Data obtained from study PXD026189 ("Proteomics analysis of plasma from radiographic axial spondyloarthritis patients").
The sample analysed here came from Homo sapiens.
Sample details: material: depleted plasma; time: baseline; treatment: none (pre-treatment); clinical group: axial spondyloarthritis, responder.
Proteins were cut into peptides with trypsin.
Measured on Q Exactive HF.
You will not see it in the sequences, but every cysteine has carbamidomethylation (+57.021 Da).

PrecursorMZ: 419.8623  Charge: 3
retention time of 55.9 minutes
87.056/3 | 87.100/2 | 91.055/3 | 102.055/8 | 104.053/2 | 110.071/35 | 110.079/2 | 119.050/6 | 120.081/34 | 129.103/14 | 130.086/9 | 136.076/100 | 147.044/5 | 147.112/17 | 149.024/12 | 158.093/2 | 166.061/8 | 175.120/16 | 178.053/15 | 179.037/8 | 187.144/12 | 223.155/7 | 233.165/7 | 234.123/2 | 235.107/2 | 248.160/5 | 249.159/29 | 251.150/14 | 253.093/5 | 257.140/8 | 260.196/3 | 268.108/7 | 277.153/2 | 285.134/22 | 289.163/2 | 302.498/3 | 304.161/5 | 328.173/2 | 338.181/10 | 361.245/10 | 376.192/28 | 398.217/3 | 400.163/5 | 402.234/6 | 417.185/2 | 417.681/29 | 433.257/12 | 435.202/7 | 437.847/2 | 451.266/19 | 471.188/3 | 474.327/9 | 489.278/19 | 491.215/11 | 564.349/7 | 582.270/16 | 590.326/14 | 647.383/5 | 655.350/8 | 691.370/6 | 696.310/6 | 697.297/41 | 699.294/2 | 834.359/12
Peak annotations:
102.06,imm E
104.05,imm M
110.07,imm H
120.08,imm F
136.08,imm Y
158.09,y1-17
175.12,y1
249.16,a2
253.09,internal-HN[Deamidated]
257.14,internal-FH-28
277.15,b2
285.13,internal-FH
304.16,y2
398.22,internal-IFH
400.16,internal-FHN[Deamidated]
417.68,y6^2
435.20,y3
491.22,y7^2
582.27,y4
697.30,y5
834.36,y6
Assignment: YIFHN[Deamidated]FMER
Match confidence: 0.98
Lower-ranked matches: none
Modifications: deamidation on N5 | Molecular formula: C59H80N14O15S | Calculated monoisotopic mass: 1256.5648 Da | Precursor mass error: +0.2 ppm | Protein's organism: Homo sapiens | Observed mass: 1256.565 Da | Residues whose order the peaks leave open: Y1-I2